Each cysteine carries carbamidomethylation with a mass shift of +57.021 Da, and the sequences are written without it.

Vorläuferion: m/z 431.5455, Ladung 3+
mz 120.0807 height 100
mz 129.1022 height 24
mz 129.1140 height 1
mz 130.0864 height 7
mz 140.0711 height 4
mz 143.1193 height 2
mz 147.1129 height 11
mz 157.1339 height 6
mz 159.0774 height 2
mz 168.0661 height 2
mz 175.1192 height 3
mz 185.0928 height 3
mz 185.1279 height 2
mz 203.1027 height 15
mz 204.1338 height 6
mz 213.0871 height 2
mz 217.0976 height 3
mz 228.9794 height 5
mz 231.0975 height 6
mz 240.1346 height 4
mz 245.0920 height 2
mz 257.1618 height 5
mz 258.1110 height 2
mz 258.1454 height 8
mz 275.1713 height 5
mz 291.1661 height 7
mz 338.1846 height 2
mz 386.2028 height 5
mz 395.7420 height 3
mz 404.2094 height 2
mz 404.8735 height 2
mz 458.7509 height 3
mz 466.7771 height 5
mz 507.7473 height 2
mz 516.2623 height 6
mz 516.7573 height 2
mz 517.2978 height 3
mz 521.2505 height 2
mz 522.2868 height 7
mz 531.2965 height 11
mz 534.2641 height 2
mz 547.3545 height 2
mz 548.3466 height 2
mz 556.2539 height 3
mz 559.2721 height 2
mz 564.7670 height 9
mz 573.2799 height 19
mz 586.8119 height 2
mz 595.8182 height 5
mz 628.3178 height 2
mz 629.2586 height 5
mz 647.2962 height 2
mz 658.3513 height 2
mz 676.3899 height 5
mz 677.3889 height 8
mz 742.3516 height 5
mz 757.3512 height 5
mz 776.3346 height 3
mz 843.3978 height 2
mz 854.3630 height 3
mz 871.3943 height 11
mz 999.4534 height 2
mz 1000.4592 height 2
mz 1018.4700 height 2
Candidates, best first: {"FNDRNELEQK": "99%"}
Modified residues: none; Elemental formula: C54H85N17O20; Backbone bonds with an ion: 8 of 9; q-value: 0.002; Measured neutral mass: 1291.615 Da; Cleavage: one end was not made by the enzyme
Assignments: 120.08 (F immonium), 129.10 (y1-H2O), 129.11 (R immonium), 130.09 (y1-NH3), 147.11 (y1), 245.09 (b2-NH3), 257.16 (y2-H2O), 258.11 (internal-EQ), 258.15 (y2-NH3), 275.17 (y2), 386.20 (y3-H2O), 404.21 (y3), 458.75 (y7++), 507.75 (y8-NH3++), 516.26 (y8++), 517.30 (y4), 564.77 (b9-H2O++), 573.28 (y9++), 628.32 (y5-H2O), 647.30 (b5), 776.33 (b6), 871.39 (b7-H2O), 1000.46 (b8-H2O), 1018.47 (b8)

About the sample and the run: Recorded for this sample: organism: Metallosphaera javensis and Candidatus Micrarchaeota ARM-1; material: whole cells; treatment: co-culture with symbiont ARM-1. Proteolysis: trypsin. The spectra come from Orbitrap Exploris 480, and fragmentation was by HCD.